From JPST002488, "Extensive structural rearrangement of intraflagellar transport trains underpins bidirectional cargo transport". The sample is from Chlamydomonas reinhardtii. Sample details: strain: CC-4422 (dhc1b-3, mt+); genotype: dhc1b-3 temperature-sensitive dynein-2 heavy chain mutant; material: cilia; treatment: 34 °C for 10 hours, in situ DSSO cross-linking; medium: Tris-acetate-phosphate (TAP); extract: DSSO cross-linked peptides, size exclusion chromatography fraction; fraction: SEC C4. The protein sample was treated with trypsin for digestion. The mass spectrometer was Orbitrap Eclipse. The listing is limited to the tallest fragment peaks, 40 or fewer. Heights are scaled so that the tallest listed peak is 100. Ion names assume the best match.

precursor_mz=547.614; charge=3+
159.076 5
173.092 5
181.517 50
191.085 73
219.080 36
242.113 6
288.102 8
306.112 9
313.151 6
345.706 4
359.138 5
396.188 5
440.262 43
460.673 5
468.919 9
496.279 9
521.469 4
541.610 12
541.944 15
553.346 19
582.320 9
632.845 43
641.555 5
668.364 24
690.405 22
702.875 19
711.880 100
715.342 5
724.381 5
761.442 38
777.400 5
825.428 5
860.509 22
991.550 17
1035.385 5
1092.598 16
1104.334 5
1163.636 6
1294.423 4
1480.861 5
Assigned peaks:
y(14)++	711.880
a(2)	191.085
y(12)++	632.845
y(4)	440.262
y(7)	761.442
b(2)	219.080
y(13)++	668.364
y(6)	690.405
y(8)	860.509
y(5)	553.346
y(14)-H2O++	702.875
y(9)	991.550
y(10)	1092.598
parent-H2O+++ isotope	541.944
parent-H2O+++	541.610
y(9)++	496.279
b(3)	306.112
y(11)++	582.320
b(3)-H2O	288.102
y(11)	1163.636
b(4)-H2O	359.138
y(15)++	777.400
internal SA	159.076
internal AT	173.092
y(6)++	345.706
Putative peptide: SMSATATMVAHLPAPR - firm, 99%
Chemical formula: C69H117N21O21S2 | Theoretical neutral mass: 1639.8174 Da | Bonds covered: 12 of 15 | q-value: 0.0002 | Observed mass: 1639.820 Da | Residues the ladder does not order: P13-R16